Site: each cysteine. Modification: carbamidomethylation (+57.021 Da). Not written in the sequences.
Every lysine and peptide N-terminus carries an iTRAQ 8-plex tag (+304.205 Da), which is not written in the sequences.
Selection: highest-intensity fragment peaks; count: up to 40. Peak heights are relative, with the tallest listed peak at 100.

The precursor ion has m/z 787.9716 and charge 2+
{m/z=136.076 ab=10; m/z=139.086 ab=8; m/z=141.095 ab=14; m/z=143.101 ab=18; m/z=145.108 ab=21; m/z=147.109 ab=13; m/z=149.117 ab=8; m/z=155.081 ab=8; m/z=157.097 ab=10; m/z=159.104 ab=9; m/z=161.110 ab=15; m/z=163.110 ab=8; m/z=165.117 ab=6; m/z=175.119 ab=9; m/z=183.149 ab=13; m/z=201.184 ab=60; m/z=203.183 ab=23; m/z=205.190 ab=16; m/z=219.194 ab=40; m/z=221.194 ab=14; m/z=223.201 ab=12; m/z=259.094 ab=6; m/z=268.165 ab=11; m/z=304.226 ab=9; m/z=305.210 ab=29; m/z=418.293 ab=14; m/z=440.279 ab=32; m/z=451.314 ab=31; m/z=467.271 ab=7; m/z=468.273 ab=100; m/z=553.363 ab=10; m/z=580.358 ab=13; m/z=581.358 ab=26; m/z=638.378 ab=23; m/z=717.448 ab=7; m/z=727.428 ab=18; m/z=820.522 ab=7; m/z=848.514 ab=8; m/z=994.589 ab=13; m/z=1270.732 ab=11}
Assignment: YIGPIFEK
Confidence in the match: high
Chemical formula: C62[13C]14H119N15[15N]2O18
Precursor error: -2.7 ppm
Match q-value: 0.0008
Source protein: Thioredoxin (Trx-h1, B7G0C9)
Position in protein: 37-44
Taxon: Phaeodactylum tricornutum
Precursor neutral mass: 1573.929 Da
Order not fixed by the main ion series: P4-I5
Marked peaks: [(468.273, "b1"), (440.279, "a1"), (451.314, "y1"), (305.210, "whole tag"), (581.358, "b2"), (638.378, "b3"), (727.428, "y3"), (994.589, "y6"), (580.358, "y2"), (268.165, "int IGP"), (136.076, "imm(Y)"), (553.363, "a2"), (155.081, "int GP"), (848.514, "b5"), (820.522, "a5")]

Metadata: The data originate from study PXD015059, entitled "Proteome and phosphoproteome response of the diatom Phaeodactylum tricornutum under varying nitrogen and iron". The sample material stems from Phaeodactylum tricornutum. Sample conditions: material: cells. Proteolysis was carried out with trypsin. Mass spectrometer: LTQ Orbitrap Velos.